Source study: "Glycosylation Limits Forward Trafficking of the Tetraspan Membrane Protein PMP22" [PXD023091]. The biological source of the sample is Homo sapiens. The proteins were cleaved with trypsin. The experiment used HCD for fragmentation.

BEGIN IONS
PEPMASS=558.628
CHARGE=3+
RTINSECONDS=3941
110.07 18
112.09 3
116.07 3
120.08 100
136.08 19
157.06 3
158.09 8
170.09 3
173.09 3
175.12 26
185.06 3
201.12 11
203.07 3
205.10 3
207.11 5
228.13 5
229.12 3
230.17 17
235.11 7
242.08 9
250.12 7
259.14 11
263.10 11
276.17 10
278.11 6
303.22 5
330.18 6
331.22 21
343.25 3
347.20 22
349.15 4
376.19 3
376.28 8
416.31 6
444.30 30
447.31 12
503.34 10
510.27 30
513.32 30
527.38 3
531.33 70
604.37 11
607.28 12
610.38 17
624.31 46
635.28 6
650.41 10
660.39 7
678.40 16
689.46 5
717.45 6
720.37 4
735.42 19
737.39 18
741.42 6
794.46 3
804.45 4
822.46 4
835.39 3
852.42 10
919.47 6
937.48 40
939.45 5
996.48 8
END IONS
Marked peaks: y1 +R 175.12 | y2 +T 276.17 | y3 +A 347.20 | y4 +Y 510.27 | y5 +N 624.31 | y6 +L 737.39 | y7 +D 852.42 | y8 +S 939.45 | y9 +G 996.48 | b1 +(tmt)-T 331.22 | b2 +L 444.30 | b3 +S 531.33 | b4 +F 678.40 | b5 +G 735.42 | b6 +S 822.46 | b7 +D 937.48 | y1-NH3 158.09 | y2-NH3 259.14 | y3-NH3 330.18 | y5-NH3 607.28 | y6-NH3 720.37 | y7-NH3 835.39 | b3-H2O 513.32 | b4-H2O 660.39 | b6-H2O 804.45 | b7-H2O 919.47 | a1 303.22 | a2 416.31 | a3 503.34 | a4 650.41 | a6 794.46 | int AT 173.09 | int SD-H2O 185.06 | int LS 201.12 | int SD 203.07 | int FG 205.10 | int SF-CO 207.11 | int LN 228.13 | int DL 229.12 | int SF 235.11 | int NY-CO 250.12 | int NY 278.11 | int NYA 349.15 | R-NH3 immonium 112.09 | F immonium 120.08 | Y immonium 136.08 | intact tag 230.17
Peptide: (tmt)-TLSFGSDLNYATR 99%
Modified residues: a TMT 6/10/11-plex tag on the N-terminus; Backbone bonds with an ion: 12 of 12; Protein's organism: Homo sapiens; Order not fixed by the main ion series: none